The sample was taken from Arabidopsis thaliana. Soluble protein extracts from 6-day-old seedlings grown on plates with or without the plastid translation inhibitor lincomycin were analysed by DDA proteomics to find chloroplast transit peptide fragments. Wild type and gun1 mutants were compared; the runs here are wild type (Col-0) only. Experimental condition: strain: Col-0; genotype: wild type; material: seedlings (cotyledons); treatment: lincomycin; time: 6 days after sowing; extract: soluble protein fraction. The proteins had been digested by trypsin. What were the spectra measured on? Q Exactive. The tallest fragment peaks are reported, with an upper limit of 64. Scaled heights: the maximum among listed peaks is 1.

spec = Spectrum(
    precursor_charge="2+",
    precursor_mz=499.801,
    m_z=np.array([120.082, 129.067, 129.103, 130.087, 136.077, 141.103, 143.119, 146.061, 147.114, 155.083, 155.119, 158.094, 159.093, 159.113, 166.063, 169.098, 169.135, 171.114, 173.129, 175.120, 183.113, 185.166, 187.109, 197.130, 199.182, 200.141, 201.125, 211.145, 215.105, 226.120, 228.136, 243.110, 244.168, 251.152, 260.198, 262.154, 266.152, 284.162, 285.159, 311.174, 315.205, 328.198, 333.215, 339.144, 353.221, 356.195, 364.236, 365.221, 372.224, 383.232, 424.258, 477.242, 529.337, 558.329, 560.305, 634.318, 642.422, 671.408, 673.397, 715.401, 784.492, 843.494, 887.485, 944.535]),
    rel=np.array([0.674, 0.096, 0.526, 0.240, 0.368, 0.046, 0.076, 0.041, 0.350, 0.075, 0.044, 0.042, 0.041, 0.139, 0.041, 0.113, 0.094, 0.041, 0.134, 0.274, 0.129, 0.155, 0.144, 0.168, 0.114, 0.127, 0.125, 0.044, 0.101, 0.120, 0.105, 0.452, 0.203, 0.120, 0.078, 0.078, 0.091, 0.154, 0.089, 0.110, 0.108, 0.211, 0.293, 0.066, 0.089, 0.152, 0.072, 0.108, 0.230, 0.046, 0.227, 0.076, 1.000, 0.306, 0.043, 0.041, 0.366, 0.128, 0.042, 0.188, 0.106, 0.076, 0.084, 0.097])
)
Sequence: VDLISVGPAK, very high
Modified residues: none; Calculated monoisotopic mass: 997.5808 Da; Bonds covered: 6 of 9; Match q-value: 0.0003; Residues whose order the peaks leave open: V1-D2, S5-V6, P8-A9
Ion assignments: y1-H2O at 129.103 | y1-NH3 at 130.087 | y1 at 147.114 | a2 at 187.109 | y2-H2O at 200.141 | y2-NH3 at 201.125 | b2 at 215.105 | y3 at 315.205 | y4 at 372.224 | y6 at 558.329 | y7 at 671.408 | y8 at 784.492